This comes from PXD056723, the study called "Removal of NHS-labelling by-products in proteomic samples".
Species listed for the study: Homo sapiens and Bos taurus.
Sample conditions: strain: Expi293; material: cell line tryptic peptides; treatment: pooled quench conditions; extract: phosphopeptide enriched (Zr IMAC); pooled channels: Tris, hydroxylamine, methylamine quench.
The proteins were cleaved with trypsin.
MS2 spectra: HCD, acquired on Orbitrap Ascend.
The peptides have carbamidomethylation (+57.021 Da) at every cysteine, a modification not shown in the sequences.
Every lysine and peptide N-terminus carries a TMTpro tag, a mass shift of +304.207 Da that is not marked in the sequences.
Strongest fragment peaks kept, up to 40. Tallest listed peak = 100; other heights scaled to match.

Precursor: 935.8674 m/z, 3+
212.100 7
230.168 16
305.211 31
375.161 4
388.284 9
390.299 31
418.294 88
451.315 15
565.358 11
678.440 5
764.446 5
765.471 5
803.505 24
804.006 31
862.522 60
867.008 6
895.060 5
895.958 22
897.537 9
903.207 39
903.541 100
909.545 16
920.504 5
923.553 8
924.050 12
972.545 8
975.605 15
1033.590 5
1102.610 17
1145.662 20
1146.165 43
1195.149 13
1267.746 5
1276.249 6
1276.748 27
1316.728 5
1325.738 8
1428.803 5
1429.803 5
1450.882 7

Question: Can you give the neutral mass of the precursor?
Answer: First m/z − 1.00728, then × 3: 2804.580 Da.

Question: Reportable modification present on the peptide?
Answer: Yes, the peptide has phosphorylation on S7.

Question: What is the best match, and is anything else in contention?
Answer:
#1 IPNYQLS[Phospho]PTKLPSINK - very strong

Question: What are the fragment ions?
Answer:
y1 +K	451.315
y2 +N	565.358
y3 +I	678.440
y4 +S	765.471
y5 +P	862.522
y6 +L	975.605
y9(2+) +PTK	803.505
b1 +I	418.294
b5	920.504
b6 +L	1033.590
b11(2+)	972.545
y15-H3PO4(2+)	1145.662
b7-H3PO4	1102.610
b10-H3PO4(2+)	867.008
b11-H3PO4(2+)	923.553
a1	390.299
p-H3PO4(3+)	903.207
internal-PN	212.100
internal-PNY	375.161
tag ion	305.211
y9(2+)+i	804.006
p-H3PO4(3+)+i	903.541
b11-H3PO4(2+)+i	924.050
y15-H3PO4(2+)+i	1146.165